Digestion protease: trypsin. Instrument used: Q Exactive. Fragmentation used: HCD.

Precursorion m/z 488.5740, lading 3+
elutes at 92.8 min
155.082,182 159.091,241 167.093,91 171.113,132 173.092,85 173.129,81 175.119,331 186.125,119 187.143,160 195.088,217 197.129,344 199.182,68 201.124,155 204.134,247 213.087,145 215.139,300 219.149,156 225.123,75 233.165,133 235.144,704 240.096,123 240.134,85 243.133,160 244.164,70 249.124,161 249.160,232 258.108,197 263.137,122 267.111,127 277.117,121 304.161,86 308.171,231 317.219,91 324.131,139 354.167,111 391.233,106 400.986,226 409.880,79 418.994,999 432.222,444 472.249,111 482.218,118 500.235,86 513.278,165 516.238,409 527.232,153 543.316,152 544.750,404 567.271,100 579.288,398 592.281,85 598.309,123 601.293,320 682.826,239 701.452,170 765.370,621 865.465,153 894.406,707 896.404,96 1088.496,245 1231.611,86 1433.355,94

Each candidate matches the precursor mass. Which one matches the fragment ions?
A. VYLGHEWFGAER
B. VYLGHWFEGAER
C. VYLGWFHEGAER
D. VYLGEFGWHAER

A, peptide VYLGHEWFGAER. Matches (b and y ions) = 12 for A, 10 for B, 9 for C and 8 for D.

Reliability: confident, 99%
Explained peaks: 894.406 y7 | 235.144 a2 | 765.370 y6 | 432.222 y4 | 516.238 y8²⁺ | 544.750 y9²⁺ | 579.288 y5 | 175.119 y1 | 601.293 y10²⁺ | 1088.496 y9 | 159.091 imm. W | 682.826 y11²⁺ | 308.171 LGH internal | 195.088 GH internal | 258.108 GAE internal | 324.131 GHE internal | 171.113 LG internal | 267.111 HE internal | 240.096 GAE-H2O internal | 263.137 b2 | 167.093 GH-CO internal | 304.161 y2 | 592.281 y10-H2O²⁺